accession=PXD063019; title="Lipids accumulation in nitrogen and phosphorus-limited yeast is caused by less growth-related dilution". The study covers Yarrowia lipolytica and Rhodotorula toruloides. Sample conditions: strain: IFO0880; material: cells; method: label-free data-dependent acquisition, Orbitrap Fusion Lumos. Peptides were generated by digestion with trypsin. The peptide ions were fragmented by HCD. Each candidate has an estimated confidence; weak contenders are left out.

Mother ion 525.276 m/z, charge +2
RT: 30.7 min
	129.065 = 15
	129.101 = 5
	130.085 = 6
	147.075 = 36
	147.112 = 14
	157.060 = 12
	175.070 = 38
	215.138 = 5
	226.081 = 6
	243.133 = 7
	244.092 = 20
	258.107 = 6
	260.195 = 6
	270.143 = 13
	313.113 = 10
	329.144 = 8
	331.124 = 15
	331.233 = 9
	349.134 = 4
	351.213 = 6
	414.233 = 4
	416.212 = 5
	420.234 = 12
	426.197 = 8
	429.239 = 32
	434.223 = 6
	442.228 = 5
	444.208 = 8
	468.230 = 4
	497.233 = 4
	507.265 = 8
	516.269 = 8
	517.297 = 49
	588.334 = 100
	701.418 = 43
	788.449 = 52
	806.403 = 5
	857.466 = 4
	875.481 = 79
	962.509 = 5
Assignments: {"y1 +K": 147.11, "y2 +I": 260.20, "y3 +A": 331.23, "y5 +GE": 517.30, "y6 +A": 588.33, "y7 +L": 701.42, "y7 2+": 351.21, "y8 +S": 788.45, "y9 +S": 875.48, "y10 +S": 962.51, "b2 +SS": 175.07, "b4 +SS": 349.13, "y1-H2O": 129.10, "y1-NH3": 130.09, "y9-H2O": 857.47, "y9-H2O 2+": 429.24, "b2-H2O": 157.06, "b3-H2O": 244.09, "b4-H2O": 331.12, "b5-H2O": 444.21, "a2": 147.08, "precursor-H2O 2+": 516.27, "int. AG": 129.07, "int. AGE": 258.11, "int. AGEA": 329.14}
Proposed peptide: SSSSLAGEAIK, very strong, 99%
Elemental formula: C43H76N12O18 | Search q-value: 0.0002 | Neutral mass: 1048.537 Da | Residues the ladder does not order: G7-E8